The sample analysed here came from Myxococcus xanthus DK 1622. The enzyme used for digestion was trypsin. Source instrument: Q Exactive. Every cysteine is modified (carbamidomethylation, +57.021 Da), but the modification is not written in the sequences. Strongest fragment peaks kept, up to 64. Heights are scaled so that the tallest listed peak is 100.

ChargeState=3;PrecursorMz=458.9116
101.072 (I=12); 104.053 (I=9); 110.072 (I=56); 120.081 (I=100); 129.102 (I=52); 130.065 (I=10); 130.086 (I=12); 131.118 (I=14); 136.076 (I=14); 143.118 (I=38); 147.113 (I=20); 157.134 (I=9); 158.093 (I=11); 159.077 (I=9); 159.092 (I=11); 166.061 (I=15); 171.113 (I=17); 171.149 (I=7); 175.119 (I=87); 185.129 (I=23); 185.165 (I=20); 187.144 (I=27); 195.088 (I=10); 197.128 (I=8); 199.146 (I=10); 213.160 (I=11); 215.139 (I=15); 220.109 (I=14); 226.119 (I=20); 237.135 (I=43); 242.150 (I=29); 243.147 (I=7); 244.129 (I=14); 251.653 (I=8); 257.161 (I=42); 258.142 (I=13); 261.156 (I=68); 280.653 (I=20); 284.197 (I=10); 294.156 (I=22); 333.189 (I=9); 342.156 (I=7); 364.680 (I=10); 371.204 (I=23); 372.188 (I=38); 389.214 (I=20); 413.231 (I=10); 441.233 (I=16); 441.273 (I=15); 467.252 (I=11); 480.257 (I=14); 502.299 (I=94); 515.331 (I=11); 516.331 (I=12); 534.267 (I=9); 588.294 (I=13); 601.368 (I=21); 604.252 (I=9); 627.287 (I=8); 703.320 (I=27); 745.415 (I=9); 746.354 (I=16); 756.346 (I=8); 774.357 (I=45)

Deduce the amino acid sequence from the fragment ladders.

The precursor m/z of 458.9116 at charge 3+ translates to a neutral mass of 1373.713 Da.

Beginning at water plus a proton (19.018), read the y ions from the C-terminus:
y1 147.113: +128.095 = K
y2 261.156: +114.043 = N
y3 389.214: +128.058 = Q
y4 502.299: +113.085 = L/I
y5 601.368: +99.069 = V
Subtracting the last y ion from MH+: 773.35 = residues not identified by this step

b series | from N-terminus | start H+ (1.007):
b2 237.135: +236.128 = a mass that would fit H + V
b3 294.156: +57.021 = G
b5 588.294: +294.138 = maybe F + F
b6 703.320: +115.026 = D
b7 774.357: +71.037 = A

The steps fix (236.128 Da)G(294.138 Da)DAVLQNK, where a mass stands for residues that they leave open. Each L may be isoleucine.

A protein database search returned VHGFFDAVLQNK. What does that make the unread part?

Gap 236.128 -> VH (236.127)
Gap 294.138 -> FF (294.137)
Total: 1373.709 Da calculated, 1373.713 Da from the precursor.

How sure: 0.99
What each peak is: Imm-Q 101.072; Imm-H 110.072; Imm-F 120.081; y1-18 129.102; y1-17 130.086; internal-AV-28 143.118; y1 147.113; internal-AV 171.113; internal-VL-28 185.165; internal-HG 195.088; internal-VL 213.160; b2 237.135; internal-LQ 242.150; y2-18 243.147; y2-17 244.129; y4^2 251.653; y2 261.156; internal-AVL 284.197; b3 294.156; internal-HGF 342.156; y3-18 371.204; y3-17 372.188; y3 389.214; y4 502.299; b5 588.294; y5 601.368; b6 703.320; b7-18 756.346; b7 774.357